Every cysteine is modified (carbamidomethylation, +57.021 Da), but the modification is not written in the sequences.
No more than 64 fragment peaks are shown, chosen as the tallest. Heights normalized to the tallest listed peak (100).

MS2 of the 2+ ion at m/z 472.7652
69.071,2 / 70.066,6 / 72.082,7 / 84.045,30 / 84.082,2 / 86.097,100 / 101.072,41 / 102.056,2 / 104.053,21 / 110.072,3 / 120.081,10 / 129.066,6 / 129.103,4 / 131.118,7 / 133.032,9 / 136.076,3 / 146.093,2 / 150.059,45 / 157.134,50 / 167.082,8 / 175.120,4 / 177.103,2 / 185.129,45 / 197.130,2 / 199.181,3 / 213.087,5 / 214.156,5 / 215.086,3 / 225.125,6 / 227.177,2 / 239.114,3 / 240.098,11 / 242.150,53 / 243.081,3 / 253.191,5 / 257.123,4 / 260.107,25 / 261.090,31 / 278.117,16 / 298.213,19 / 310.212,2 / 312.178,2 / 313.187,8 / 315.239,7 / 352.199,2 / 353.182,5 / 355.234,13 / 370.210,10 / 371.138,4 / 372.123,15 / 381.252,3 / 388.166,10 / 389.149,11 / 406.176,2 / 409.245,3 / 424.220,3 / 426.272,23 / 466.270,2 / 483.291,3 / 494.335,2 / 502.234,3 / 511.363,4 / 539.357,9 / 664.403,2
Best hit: ALLQIQQM
Assignment confidence: 99%
Lower-ranked matches: nothing close
Calculated mass: 943.5161 Da | Precursor mass error: -0.3 ppm | Bond coverage: 6 of 7 | Observed mass: 943.516 Da | Stretches of unproven order: A1-L2
Ion assignments:
84.045  imm. Q-NH3
86.097  imm. L/I
101.072  imm. Q
104.053  imm. M
150.059  y(1)
157.134  a(2)
185.129  b(2)
199.181  LL-CO internal
214.156  LQ-CO internal
227.177  LL internal
242.150  LQ internal
257.123  QQ internal
260.107  y(2)-H2O
261.090  y(2)-NH3
278.117  y(2)
298.213  b(3)
355.234  LLQ internal
370.210  QIQ internal
388.166  y(3)-H2O
389.149  y(3)-NH3
406.176  y(3)
409.245  b(4)-NH3
426.272  b(4)
483.291  LQIQ internal
502.234  y(4)-NH3
511.363  a(5)
539.357  b(5)

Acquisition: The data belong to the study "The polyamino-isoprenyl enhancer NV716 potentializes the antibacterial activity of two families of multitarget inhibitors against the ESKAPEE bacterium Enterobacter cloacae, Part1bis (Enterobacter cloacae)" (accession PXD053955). The sample was taken from Enterobacter cloacae. Conditions of this sample: strain: ATCC 23355; material: cell lysate; extract: streptavidin enrichment of click-labelled proteins. Digestion of the proteins employed trypsin. Mass spectrometer used: Q Exactive Plus. Multiply charged fragments may be listed at their singly charged m/z, since the data were charge-deconvoluted.